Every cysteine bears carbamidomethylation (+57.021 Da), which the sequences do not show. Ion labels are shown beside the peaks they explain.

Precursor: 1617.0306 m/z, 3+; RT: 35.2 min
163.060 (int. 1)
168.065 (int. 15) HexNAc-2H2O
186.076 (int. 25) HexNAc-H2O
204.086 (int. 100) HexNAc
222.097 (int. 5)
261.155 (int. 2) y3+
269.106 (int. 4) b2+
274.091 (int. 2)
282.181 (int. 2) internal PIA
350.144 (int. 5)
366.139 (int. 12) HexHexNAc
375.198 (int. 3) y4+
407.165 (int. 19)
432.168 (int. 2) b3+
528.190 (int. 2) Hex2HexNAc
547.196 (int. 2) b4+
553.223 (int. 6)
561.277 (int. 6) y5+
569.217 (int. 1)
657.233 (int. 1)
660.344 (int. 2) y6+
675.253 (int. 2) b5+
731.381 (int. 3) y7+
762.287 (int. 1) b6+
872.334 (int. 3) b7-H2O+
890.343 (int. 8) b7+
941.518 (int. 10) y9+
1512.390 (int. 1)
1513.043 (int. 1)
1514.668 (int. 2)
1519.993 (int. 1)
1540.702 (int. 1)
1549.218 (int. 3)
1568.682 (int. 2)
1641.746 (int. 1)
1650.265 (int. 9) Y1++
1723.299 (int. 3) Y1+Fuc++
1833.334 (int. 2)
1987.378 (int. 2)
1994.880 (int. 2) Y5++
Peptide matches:
1) MHYDQSQPPYYNVTAM(ox)NVPIAVWNGGK plus an N-glycan near 1753 Da; its composition is open	probable
Precursor neutral mass: 4848.070 Da

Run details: The digestion used trypsin. Fragmentation was done with HCD.